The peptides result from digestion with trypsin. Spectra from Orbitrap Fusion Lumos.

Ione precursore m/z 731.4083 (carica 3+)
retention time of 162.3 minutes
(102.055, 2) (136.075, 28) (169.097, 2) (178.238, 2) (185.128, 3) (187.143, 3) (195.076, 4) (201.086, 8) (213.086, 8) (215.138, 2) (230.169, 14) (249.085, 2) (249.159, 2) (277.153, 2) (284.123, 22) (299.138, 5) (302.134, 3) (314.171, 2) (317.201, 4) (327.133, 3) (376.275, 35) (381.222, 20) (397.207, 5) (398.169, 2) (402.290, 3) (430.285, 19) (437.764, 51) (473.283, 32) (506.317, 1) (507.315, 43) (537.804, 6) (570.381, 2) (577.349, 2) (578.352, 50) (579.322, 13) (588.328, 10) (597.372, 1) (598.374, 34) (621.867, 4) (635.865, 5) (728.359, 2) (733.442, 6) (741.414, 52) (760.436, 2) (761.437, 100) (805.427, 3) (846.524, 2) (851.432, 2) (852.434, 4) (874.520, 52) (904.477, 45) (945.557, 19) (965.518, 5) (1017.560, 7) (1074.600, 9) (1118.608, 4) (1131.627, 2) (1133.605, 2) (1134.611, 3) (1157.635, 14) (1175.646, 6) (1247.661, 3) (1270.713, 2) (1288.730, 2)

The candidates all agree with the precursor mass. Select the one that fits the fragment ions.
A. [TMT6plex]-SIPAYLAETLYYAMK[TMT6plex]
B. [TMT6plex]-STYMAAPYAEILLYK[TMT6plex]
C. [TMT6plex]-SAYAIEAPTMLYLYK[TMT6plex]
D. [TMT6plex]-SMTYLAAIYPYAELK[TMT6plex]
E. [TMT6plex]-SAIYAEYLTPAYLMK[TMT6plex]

The answer is A, [TMT6plex]-SIPAYLAETLYYAMK[TMT6plex]. The counts of b and y ions that match are 17 for A, 2 for B, 3 for C, 2 for D and 3 for E.

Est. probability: 0.99
Matched peaks:
m/z 102.06: immonium E
m/z 136.08: immonium Y
m/z 169.10: internal PA
m/z 185.13: internal LA
m/z 187.14: internal TL-CO
m/z 201.09: internal AE
m/z 215.14: internal TL
m/z 230.17: intact tag
m/z 249.16: internal YL-CO
m/z 277.15: internal YL
m/z 284.12: internal AET-H2O
m/z 299.14: internal YY-CO
m/z 302.13: internal AET
m/z 314.17: internal LAE
m/z 317.20: b1
m/z 327.13: internal YY
m/z 376.28: y1
m/z 398.17: internal YYA
m/z 402.29: a2
m/z 430.29: b2
m/z 507.32: y2
m/z 570.38: a4
m/z 578.35: y3
m/z 598.37: b4
m/z 733.44: a5
m/z 741.41: y4
m/z 761.44: b5
m/z 846.52: a6
m/z 874.52: b6
m/z 904.48: y5
m/z 945.56: b7
m/z 1017.56: y6
m/z 1074.60: b8
m/z 1118.61: y7
m/z 1157.64: b9-H2O
m/z 1175.65: b9
m/z 1247.66: y8
m/z 1270.71: b10-H2O
m/z 1288.73: b10